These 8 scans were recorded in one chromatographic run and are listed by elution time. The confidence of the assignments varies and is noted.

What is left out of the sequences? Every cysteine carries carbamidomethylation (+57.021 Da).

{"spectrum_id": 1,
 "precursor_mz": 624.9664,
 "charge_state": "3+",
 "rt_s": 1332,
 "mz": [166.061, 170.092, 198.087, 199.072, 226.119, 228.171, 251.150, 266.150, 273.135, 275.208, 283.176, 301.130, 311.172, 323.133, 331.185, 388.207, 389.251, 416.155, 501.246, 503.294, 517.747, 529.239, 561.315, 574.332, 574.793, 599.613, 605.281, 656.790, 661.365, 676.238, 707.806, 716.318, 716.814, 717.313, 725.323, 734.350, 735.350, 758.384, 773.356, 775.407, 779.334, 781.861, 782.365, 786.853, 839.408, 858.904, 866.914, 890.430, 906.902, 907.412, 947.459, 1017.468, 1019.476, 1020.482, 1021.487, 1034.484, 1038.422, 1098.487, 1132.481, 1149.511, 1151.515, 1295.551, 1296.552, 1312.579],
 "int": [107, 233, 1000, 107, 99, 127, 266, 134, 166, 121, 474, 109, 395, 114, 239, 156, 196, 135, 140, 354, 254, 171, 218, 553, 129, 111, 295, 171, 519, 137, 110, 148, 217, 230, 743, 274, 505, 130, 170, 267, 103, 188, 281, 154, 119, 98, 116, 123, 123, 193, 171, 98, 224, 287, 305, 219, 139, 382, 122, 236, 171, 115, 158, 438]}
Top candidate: (+26)-NGLIHYDSGDNSANNKK [90%]
Modified residues: an acetaldehyde adduct on the N-terminus; Cleavages seen: 15 of 16
Explained peaks: {"y2": 275.208, "y3": 389.251, "y4": 503.294, "y5": 574.332, "y6": 661.365, "y6 2+": 331.185, "y7": 775.407, "y7 2+": 388.207, "y8": 890.430, "y9": 947.459, "y10": 1034.484, "y10 2+": 517.747, "y11": 1149.511, "y12": 1312.579, "y12 2+": 656.790, "y13 2+": 725.323, "y14 2+": 781.861, "y16 2+": 866.914, "b2": 198.087, "b3": 311.172, "b5": 561.315, "b7": 839.408, "b10": 1098.487, "y7-NH3": 758.384, "y10-NH3": 1017.468, "y11-NH3": 1132.481, "y12-NH3": 1295.551, "y13-H2O 2+": 716.318, "y13-NH3 2+": 716.814, "y14-NH3 2+": 773.356, "a2": 170.092, "a3": 283.176, "int(IH)": 251.150, "int(HY-CO)": 273.135, "int(HY)": 301.130, "int(HYD)": 416.155, "int(IHYD)": 529.239, "y13-NH3 2+ M+1": 717.313, "y14 2+ M+1": 782.365, "y12-NH3 M+1": 1296.552}

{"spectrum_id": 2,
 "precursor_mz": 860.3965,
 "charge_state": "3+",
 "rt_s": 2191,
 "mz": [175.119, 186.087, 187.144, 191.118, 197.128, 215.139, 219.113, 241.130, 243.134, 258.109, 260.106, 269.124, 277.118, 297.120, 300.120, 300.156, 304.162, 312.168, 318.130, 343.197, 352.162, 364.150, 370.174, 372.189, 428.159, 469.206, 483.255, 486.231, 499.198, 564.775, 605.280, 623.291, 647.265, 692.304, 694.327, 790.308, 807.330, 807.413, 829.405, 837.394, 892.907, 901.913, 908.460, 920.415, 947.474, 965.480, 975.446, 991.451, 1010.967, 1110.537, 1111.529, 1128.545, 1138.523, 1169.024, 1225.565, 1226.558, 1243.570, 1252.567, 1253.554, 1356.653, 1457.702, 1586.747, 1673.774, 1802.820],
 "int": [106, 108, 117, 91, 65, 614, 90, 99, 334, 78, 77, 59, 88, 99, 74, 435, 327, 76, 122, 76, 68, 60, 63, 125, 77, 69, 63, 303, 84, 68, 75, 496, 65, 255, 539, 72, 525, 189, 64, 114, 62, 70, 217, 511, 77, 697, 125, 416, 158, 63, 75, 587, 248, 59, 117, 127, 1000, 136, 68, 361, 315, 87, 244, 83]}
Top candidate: IEGAGMAFESETIDYGTIAHNAD(-h2o)GK [85%]
Modified residues: dehydration on D23; Formula: C111H167N29O40S; Cleavages seen: 18 of 24
Explained peaks: {"y4": 372.189, "y5": 486.231, "y6": 623.291, "y7": 694.327, "y8": 807.413, "y9": 908.460, "y10": 965.480, "y11": 1128.545, "y11 2+": 564.775, "y12": 1243.570, "y13": 1356.653, "y14": 1457.702, "y15": 1586.747, "y16": 1673.774, "y16 2+": 837.394, "y17": 1802.820, "y17 2+": 901.913, "y18 2+": 975.446, "y19 2+": 1010.967, "y23 2+": 1169.024, "b2": 243.134, "b3": 300.156, "y5-NH3": 469.206, "y6-H2O": 605.280, "y10-H2O": 947.474, "y11-H2O": 1110.537, "y12-H2O": 1225.565, "y17-H2O 2+": 892.907, "a2": 215.139, "int(NA)": 186.087, "int(AF-CO)": 191.118, "int(AF)": 219.113, "int(EGA)": 258.109, "int(AGM)": 260.106, "int(FE)": 277.118, "int(SET-H2O)": 300.120, "int(SET)": 318.130, "int(GTIA)": 343.197, "int(FES)": 364.150, "y12-H2O M+1": 1226.558}

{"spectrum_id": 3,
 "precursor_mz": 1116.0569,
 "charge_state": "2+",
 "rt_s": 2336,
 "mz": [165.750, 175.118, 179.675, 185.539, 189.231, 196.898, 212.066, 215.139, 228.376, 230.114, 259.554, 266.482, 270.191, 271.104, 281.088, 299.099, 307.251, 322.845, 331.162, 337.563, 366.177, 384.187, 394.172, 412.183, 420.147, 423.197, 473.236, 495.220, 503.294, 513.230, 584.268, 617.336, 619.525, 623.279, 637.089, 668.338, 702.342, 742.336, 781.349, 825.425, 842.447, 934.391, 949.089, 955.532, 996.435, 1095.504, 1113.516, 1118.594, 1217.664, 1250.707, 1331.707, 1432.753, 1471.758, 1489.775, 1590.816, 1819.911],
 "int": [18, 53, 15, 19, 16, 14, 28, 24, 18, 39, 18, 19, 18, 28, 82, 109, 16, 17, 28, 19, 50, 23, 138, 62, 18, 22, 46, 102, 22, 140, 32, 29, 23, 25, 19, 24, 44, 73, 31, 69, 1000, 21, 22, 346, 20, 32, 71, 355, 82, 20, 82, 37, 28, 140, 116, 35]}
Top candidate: NN(-nh3)SITQTGTNVYLPQNSQLR [35%]; alternatively N(-nh3)NSITQTGTNVYLPQNSQLR [35%]
Explained peaks for the first candidate: {"y1": 175.118, "y4": 503.294, "y5": 617.336, "y7": 842.447, "y8": 955.532, "y9": 1118.594, "y10": 1217.664, "y11": 1331.707, "y12": 1432.753, "y13": 1489.775, "y14": 1590.816, "b2": 212.066, "b3": 299.099, "b4": 412.183, "b5": 513.230, "b7": 742.336, "b11": 1113.516, "y2-H2O": 270.191, "y7-NH3": 825.425, "y13-H2O": 1471.758, "b3-H2O": 281.088, "b4-H2O": 394.172, "b5-H2O": 495.220, "b6-H2O": 623.279, "b8-H2O": 781.349, "b10-H2O": 996.435, "b11-H2O": 1095.504, "a3": 271.104, "a4": 384.187, "int(IT)": 215.139, "int(TQ)": 230.114, "int(TQT)": 331.162, "int(PQNSQL)": 668.338}

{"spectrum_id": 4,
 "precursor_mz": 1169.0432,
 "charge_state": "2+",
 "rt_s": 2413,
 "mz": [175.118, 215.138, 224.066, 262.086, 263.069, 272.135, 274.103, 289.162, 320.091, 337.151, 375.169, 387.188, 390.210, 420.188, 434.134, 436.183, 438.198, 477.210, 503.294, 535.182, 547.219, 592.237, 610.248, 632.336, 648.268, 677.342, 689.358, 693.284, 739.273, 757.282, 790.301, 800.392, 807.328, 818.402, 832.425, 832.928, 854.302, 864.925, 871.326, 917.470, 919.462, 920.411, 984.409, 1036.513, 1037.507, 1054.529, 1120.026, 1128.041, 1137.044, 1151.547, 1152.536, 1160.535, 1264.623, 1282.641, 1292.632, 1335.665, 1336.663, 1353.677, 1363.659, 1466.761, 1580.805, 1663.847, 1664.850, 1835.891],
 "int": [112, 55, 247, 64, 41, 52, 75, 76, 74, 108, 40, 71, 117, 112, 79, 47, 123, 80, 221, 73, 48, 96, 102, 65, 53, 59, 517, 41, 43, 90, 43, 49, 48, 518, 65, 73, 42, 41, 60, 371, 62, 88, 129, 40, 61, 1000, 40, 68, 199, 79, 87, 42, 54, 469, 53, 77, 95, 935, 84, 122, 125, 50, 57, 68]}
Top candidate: not identified

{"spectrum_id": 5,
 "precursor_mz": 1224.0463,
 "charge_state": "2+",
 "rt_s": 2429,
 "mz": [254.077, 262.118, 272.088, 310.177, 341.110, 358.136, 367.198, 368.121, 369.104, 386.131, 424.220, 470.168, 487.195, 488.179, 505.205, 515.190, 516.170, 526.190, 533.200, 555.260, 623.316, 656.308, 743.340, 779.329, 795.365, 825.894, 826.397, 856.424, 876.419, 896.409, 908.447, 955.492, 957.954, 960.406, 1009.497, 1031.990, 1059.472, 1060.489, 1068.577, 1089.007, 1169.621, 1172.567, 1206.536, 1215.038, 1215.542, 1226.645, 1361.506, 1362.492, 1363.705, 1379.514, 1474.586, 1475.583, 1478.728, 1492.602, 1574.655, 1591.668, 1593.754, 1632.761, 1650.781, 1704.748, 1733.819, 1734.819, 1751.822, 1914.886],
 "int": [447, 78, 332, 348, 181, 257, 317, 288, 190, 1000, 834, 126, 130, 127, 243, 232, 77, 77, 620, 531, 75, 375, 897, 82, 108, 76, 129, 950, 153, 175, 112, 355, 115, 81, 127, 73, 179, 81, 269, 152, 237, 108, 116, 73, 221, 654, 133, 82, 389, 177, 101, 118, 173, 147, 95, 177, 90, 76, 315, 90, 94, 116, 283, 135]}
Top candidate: (ac)-NDNFYTGDDHGTLVLSTMGGYK [30%]
Explained peaks: {"y2": 310.177, "y3": 367.198, "y4": 424.220, "y5": 555.260, "y6": 656.308, "y7": 743.340, "y8": 856.424, "y9": 955.492, "y10": 1068.577, "y11": 1169.621, "y12": 1226.645, "y13": 1363.705, "y14": 1478.728, "y15": 1593.754, "y16": 1650.781, "y16 2+": 825.894, "y17": 1751.822, "y17 2+": 876.419, "y18": 1914.886, "y18 2+": 957.954, "b2": 272.088, "b3": 386.131, "b4": 533.200, "b12": 1379.514, "b13": 1492.602, "b14": 1591.668, "b15": 1704.748, "y16-H2O": 1632.761, "y17-H2O": 1733.819, "b2-H2O": 254.077, "b3-H2O": 368.121, "b3-NH3": 369.104, "b4-H2O": 515.190, "b4-NH3": 516.170, "b12-H2O": 1361.506, "b12-NH3": 1362.492, "b13-H2O": 1474.586, "b13-NH3": 1475.583, "b14-NH3": 1574.655, "a3": 358.136, "a4": 505.205, "prec-H2O 2+": 1215.038, "prec-NH3 2+": 1215.542, "int(NF)": 262.118, "y16 2+ M+1": 826.397, "y17-H2O M+1": 1734.819}

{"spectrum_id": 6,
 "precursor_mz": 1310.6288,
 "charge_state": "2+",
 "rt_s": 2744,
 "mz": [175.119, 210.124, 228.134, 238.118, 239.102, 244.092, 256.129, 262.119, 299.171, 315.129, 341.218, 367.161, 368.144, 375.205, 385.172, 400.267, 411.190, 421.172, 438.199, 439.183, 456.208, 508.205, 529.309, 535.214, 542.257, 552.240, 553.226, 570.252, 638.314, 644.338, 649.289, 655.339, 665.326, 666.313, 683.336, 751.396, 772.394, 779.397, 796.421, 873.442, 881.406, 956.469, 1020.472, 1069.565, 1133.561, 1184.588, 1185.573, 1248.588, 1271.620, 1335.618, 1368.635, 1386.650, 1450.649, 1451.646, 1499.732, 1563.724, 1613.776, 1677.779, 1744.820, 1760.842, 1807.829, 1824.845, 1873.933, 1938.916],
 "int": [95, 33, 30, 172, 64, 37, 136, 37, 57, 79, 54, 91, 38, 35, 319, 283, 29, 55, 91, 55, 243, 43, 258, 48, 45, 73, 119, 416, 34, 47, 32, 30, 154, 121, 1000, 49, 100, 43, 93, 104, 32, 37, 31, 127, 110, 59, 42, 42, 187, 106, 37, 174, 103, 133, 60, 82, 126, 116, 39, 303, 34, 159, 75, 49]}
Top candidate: (ac)-VNEANLIFNIDSDLM(ox)TGADEPKR [75%]
Explained peaks: {"y1": 175.119, "y3": 400.267, "y4": 529.309, "y5": 644.338, "y7": 772.394, "y8": 873.442, "y9": 1020.472, "y10": 1133.561, "y11": 1248.588, "y12": 1335.618, "y13": 1450.649, "y14": 1563.724, "y15": 1677.779, "y16": 1824.845, "b2": 256.129, "b3": 385.172, "b4": 456.208, "b5": 570.252, "b6": 683.336, "b7": 796.421, "y10-CH4SO": 1069.565, "y11-CH4SO": 1184.588, "y12-CH4SO": 1271.620, "y13-CH4SO": 1386.650, "y14-CH4SO": 1499.732, "y15-CH4SO": 1613.776, "y16-CH4SO": 1760.842, "y16-NH3": 1807.829, "y17-CH4SO": 1873.933, "b2-H2O": 238.118, "b2-NH3": 239.102, "b3-H2O": 367.161, "b3-NH3": 368.144, "b4-H2O": 438.199, "b4-NH3": 439.183, "b5-H2O": 552.240, "b5-NH3": 553.226, "b6-H2O": 665.326, "b6-NH3": 666.313, "b7-NH3": 779.397, "a2": 228.134, "a5": 542.257, "a6": 655.339, "int(NE)": 244.092, "int(FN)": 262.119, "int(ANL)": 299.171, "int(NEA)": 315.129, "int(NLI)": 341.218, "int(IFN)": 375.205, "y13 M+1": 1451.646}

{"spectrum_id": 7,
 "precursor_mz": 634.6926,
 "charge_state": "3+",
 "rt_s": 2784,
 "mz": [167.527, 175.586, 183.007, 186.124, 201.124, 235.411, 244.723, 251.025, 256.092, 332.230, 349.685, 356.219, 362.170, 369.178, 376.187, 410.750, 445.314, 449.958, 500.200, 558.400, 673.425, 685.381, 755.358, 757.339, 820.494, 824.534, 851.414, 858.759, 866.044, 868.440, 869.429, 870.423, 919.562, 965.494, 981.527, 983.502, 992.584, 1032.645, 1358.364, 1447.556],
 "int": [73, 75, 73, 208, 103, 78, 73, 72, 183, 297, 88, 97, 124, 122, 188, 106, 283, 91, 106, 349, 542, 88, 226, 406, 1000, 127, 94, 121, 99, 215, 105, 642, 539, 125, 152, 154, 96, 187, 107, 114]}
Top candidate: (fo)-NDLEKEIIVFDILGKK [85%]
Modified residues: formylation on the N-terminus; Formula: C87H144N20O27; Cleavages seen: 9 of 15
Explained peaks: {"y3": 332.230, "y4": 445.314, "y5": 558.400, "y6": 673.425, "y7": 820.494, "y7 2+": 410.750, "y8": 919.562, "y9": 1032.645, "b4": 500.200, "b6": 757.339, "b7": 870.423, "b8": 983.502, "b8-H2O": 965.494, "int(GK)": 186.124, "int(EII)": 356.219, "int(VFD)": 362.170, "int(FDI)": 376.187}

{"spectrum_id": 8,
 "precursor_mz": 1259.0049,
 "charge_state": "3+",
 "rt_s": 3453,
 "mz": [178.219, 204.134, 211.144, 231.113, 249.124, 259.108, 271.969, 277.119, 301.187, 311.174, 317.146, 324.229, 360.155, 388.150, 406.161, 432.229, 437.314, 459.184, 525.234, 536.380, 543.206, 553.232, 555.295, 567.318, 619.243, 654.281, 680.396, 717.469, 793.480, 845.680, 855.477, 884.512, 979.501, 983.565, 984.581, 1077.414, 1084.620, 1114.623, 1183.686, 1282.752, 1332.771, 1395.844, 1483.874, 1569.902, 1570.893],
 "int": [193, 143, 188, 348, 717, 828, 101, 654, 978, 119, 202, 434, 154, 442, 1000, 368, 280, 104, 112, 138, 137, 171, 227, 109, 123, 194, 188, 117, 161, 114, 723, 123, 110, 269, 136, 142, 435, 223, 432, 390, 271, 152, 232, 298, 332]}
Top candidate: (ac)-SFEFTNTGDAPLLIVGAESTLSSIVVTKPAAAIMPGK [40%]
Explained peaks: {"y2": 204.134, "y3": 301.187, "y4": 432.229, "y9": 855.477, "y10": 983.565, "y11": 1084.620, "y12": 1183.686, "y13": 1282.752, "y14": 1395.844, "y16": 1569.902, "b2": 277.119, "b3": 406.161, "b4": 553.232, "b5": 654.281, "b2-H2O": 259.108, "b3-H2O": 388.150, "a2": 249.124, "a4": 525.234, "int(PL)": 211.144, "int(PAAA)": 311.174, "int(TNT)": 317.146, "int(PLL)": 324.229, "int(PLLI)": 437.314, "int(PLLIV)": 536.380, "int(PAAAIM)": 555.295, "y16 M+1": 1570.893}

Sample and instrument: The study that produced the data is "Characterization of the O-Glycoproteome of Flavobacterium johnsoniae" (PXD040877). The material is from Flavobacterium johnsoniae UW101. Sample details: strain: UW101; extract: SDS-PAGE gel bands, trypsin digest. The protein sample was treated with trypsin for digestion. Mass spectrometer: Orbitrap Fusion Lumos.